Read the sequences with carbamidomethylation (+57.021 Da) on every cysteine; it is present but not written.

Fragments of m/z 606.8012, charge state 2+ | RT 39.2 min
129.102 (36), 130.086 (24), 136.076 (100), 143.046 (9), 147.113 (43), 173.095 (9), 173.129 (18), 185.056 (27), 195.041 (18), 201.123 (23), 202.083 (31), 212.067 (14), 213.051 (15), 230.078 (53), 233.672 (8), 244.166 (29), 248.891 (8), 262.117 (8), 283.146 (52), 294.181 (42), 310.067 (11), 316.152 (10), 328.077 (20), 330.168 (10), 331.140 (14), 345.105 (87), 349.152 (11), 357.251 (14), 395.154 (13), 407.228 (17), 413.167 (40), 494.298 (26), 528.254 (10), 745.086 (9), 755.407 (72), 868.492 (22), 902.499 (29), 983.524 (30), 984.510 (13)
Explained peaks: 147.113 is y1 | 294.181 is y2 | 494.298 is y4 | 755.407 is y6 | 868.492 is y7 | 983.524 is y8 | 230.078 is b2 | 345.105 is b3 | 129.102 is y1-H2O | 130.086 is y1-NH3 | 212.067 is b2-H2O | 213.051 is b2-NH3 | 328.077 is b3-NH3 | 202.083 is a2 | 173.129 is SL-CO internal | 201.123 is SL internal | 262.117 is FN internal | 331.140 is FNS-H2O internal | 349.152 is FNS internal
Possible sequences:
1. DNDLFNSLFK - 99%
Modified residues: none | Elemental formula: C55H81N13O18 | Calculated monoisotopic mass: 1211.5823 Da | Precursor error: +4.6 ppm | Explained intensity: 58% | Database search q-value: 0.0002 | Observed mass: 1211.588 Da | Order not fixed by the main ion series: D1-N2, F5-N6, S7-L8

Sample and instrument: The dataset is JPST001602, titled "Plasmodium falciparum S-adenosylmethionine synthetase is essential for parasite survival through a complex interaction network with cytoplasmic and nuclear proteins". Peptides were generated by digestion with trypsin. Fragmentation method: HCD.